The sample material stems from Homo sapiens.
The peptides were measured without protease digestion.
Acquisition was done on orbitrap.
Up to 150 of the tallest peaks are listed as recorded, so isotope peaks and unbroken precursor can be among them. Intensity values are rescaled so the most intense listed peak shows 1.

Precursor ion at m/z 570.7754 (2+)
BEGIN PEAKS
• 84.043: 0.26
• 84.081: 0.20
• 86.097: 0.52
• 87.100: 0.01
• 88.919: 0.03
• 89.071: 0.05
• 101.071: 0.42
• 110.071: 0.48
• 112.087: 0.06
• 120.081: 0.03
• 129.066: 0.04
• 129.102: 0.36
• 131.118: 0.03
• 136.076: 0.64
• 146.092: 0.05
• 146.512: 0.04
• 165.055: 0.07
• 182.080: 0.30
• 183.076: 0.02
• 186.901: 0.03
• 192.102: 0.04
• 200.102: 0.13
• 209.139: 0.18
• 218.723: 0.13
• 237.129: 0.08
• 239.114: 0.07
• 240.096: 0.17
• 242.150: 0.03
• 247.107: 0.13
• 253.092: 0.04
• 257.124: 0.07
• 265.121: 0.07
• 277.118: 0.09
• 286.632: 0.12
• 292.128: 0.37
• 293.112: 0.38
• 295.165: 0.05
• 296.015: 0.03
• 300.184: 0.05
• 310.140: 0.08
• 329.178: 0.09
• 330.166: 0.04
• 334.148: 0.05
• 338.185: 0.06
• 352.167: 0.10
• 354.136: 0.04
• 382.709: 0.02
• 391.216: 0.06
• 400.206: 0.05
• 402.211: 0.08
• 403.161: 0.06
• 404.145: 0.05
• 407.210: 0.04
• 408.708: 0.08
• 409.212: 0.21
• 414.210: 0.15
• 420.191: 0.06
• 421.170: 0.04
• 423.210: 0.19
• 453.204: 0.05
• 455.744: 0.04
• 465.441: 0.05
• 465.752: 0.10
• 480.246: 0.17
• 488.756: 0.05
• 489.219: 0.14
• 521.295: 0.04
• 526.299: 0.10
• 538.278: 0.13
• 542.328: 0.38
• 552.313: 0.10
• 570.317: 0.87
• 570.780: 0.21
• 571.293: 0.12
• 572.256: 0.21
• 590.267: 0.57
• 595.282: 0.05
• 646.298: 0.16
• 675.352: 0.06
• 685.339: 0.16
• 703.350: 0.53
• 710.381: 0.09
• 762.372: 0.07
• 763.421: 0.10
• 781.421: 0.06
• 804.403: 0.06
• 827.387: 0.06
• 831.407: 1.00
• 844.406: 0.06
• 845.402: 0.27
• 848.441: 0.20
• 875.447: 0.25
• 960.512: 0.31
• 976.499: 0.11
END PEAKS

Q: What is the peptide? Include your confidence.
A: HVDHTLQQY [0.99]

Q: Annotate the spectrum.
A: 182.08: y1; 310.14: y2; 489.22: b4; 590.27: b5; 703.35: b6; 831.41: b7; 292.13: y2-H2O; 293.11: y2-NH3; 421.17: y3-NH3; 334.15: b3-H2O; 286.63: b5-H2O++; 685.34: b6-H2O; 209.14: a2; 675.35: a6; 239.11: internal HT; 242.15: internal LQ; 253.09: internal DH; 257.12: internal QQ; 84.04: immonium Q-NH3; 86.10: immonium L/I; 101.07: immonium Q; 110.07: immonium H; 136.08: immonium Y; 87.10: immonium L/I M+1

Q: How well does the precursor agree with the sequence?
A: The calculated m/z equals 570.7753; accordingly, the error equals +0.2 ppm.

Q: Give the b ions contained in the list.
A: b4, b5, b6 and b7.

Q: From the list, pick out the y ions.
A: y1 and y2.

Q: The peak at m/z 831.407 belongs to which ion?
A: The m/z 831.407 peak is b7, meaning the first 7 residues (HVDHTLQ), charge 1+.